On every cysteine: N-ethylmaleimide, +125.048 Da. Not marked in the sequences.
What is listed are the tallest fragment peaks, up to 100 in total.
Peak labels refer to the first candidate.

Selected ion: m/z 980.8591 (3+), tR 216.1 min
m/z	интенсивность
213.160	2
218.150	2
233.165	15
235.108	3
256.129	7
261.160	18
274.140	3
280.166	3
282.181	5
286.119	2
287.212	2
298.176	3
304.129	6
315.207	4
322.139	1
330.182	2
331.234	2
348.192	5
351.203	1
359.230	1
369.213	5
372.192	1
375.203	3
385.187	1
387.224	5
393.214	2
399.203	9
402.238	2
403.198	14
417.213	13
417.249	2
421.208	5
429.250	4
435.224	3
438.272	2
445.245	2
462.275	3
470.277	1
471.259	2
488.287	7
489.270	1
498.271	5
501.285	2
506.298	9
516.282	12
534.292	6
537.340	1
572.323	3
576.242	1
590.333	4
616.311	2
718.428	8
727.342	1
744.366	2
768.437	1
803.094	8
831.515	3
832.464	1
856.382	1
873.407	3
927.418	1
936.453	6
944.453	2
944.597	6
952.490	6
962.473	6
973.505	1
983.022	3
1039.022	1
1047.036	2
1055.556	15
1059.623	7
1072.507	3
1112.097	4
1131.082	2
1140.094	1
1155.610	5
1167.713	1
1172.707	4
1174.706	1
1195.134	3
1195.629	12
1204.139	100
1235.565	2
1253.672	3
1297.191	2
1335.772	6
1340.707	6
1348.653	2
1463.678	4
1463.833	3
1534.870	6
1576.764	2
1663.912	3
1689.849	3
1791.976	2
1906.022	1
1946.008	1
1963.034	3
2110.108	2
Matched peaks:
218.150: y2 +AK
331.234: y3 +L
462.275: y4 +M
590.333: y5 +Q
718.428: y6 +K
831.515: y7 +I
944.597: y8 +L
1059.623: y9 +D
1172.707: y10 +I
1335.772: y11 +Y
1463.833: y12 +Q
1534.870: y13 +A
1663.912: y14 +E
832.464: y14++
1791.976: y15 +Q
1906.022: y16 +N
1963.034: y17 +G
2110.108: y18 +F
1055.556: y18++
1112.097: y19++ +I
1155.610: y20++ +S
1204.139: y21++ +P
1253.672: y22++ +V
1297.191: y23++ +S
1340.707: y24++ +S
261.160: b2 +IF
348.192: b3 +S
435.224: b4 +S
534.292: b5 +V
445.245: y4-NH3
351.203: y6-NH3++
1946.008: y17-NH3
973.505: y17-NH3++
1047.036: y18-NH3++
1195.134: y21-H2O++
1195.629: y21-NH3++
330.182: b3-H2O
417.213: b4-H2O
516.282: b5-H2O
233.165: a2
506.298: a5
235.108: internal FS
256.129: internal SSV-H2O
274.140: internal SSV
280.166: internal PSI-H2O
298.176: internal PSI
304.129: internal FSS-H2O
322.139: internal FSS
421.208: internal FSSV
501.285: internal IKQM
616.311: internal PSIFGN
Candidate: IFSSVPSIFGNQEAQYIDLIKQMLAK - 0.99
Elemental formula: C135H214N32O39S
Calculated monoisotopic mass: 2939.5467 Da
Error: +3.0 ppm
Explained intensity: 69%
Bonds covered: 23 of 25
From protein: FI07923p (Karybeta3, Q9VN44)
Location: 151-176
Organism: Drosophila melanogaster
Neutral mass: 2939.555 Da

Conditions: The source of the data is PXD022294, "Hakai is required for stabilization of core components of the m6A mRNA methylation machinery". The biological material was derived from Drosophila melanogaster. Recorded for this sample: strain: S2R+; material: cells; genotype: control knockdown (lacZ dsRNA). Digestion enzyme: trypsin. Mass spectrometer: Q Exactive Plus. Fragmentation method: HCD.